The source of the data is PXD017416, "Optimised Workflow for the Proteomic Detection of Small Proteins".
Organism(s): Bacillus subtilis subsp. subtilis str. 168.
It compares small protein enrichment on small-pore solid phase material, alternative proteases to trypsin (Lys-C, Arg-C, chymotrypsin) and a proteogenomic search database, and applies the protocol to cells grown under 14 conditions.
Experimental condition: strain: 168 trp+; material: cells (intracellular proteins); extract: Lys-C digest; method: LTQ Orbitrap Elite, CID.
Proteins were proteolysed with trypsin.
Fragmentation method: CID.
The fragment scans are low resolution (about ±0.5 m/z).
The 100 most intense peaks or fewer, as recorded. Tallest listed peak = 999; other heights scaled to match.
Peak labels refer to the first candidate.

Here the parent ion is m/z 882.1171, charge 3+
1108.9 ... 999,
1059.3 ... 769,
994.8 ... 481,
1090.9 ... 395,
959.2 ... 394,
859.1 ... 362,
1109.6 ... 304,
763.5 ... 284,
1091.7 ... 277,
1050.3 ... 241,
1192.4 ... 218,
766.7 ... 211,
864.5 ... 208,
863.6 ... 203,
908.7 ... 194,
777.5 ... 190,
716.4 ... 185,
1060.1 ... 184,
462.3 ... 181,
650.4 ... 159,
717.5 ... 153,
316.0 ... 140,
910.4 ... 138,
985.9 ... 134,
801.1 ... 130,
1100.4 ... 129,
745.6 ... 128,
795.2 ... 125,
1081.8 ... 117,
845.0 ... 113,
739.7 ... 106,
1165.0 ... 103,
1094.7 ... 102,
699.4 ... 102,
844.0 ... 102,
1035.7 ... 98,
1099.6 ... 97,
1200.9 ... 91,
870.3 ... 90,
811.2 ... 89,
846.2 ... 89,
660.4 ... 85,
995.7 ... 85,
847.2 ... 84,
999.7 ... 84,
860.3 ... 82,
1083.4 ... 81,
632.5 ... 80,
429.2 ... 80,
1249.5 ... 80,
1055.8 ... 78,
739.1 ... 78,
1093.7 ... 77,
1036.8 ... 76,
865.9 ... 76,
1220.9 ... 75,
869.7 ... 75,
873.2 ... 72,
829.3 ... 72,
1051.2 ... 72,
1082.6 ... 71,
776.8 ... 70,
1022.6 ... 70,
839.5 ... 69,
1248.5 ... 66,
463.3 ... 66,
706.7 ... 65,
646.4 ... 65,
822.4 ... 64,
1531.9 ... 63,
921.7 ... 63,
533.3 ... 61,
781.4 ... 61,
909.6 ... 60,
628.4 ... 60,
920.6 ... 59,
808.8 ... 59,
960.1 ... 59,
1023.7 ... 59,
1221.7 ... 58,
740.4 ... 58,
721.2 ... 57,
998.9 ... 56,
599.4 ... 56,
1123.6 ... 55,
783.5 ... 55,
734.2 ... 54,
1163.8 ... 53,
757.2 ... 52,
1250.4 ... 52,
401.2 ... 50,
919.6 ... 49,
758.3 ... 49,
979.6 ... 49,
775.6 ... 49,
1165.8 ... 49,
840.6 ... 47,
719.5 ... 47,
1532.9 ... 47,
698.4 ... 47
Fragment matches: 316.0 is b3 | 429.2 is b4 | 699.4 is y5-H2O | 739.7 is y20+++ | 763.5 is b15++ | 795.2 is y14++ or b22+++ | 829.3 is b8 | 844.0 is y23+++ | 859.1 is y15++ | 863.6 is b17++ | 908.7 is y16++ | 910.4 is b9-H2O | 919.6 is y7 | 959.2 is y17++ | 994.8 is y18++ | 1050.3 is y19-H2O++ | 1059.3 is y19++ | 1108.9 is y20++ | 1165.0 is y21++ | 1192.4 is b22++ | 1200.9 is y22++
Possible sequences: {"DEAIVEATVKPVDASSLSDRIE[+57.0215]DK": 0.30, "DEAIVEATVKPVDASSLSDRIED[+57.0215]K": 0.20, "DEAIVEATVKPVDASSLSD[+57.0215]RIEDK": 0.10, "DEAIVEATVK[+57.0215]PVDASSLSDRIEDK": 0.05}